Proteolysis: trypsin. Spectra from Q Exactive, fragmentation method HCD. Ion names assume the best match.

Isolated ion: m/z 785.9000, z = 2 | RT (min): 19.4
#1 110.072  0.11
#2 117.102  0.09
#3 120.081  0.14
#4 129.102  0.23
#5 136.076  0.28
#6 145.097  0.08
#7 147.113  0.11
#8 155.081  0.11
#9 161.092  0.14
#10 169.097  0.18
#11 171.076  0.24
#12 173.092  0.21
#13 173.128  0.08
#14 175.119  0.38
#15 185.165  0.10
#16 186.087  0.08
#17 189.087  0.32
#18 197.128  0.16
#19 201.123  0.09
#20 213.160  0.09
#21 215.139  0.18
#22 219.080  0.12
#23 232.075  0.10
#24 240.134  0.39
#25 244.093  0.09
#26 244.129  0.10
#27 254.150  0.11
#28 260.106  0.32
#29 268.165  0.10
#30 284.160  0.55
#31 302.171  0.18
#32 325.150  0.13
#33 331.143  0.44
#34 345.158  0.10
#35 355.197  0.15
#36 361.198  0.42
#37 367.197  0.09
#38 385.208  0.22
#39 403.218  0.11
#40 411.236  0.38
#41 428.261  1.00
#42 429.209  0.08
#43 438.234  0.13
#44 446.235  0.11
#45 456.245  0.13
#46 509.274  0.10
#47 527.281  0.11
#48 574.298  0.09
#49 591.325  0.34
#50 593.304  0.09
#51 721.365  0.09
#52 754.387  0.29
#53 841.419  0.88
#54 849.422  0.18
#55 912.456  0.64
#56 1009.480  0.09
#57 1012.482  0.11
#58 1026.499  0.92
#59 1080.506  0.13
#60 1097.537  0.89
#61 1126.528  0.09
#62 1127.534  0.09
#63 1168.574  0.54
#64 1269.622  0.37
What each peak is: y1 +R = 175.119, y4 +PGV = 428.261, y5 +Y = 591.325, y6 +Y = 754.387, y7 +S = 841.419, y8 +A = 912.456, y9 +N = 1026.499, y10 +A = 1097.537, y11 +A = 1168.574, y12 +T = 1269.622, b2 +TS = 189.087, b3 +L = 302.171, b4 +T = 403.218, y4-NH3 = 411.236, y5-NH3 = 574.298, y9-NH3 = 1009.480, y10-NH3 = 1080.506, b2-H2O = 171.076, b3-H2O = 284.160, b4-H2O = 385.208, b5-H2O = 456.245, b6-H2O = 527.281, a2 = 161.092, TA-CO internal = 145.097, PG internal = 155.081, TA internal = 173.092, SL-CO internal = 173.128, AN internal = 186.087, LT-H2O internal = 197.128, SL internal = 201.123, LT internal = 215.139, TAA internal = 244.129, PGV internal = 254.150, imm(Y) = 136.076
Likeliest peptide: TSLTAANASYYPGVR
Conf.: confident, 99%
Mods: none
Bonds covered: 11 of 14
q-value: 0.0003
Precursor neutral mass: 1569.785 Da
Order not shown by the fragments: T1-S2, P12-V14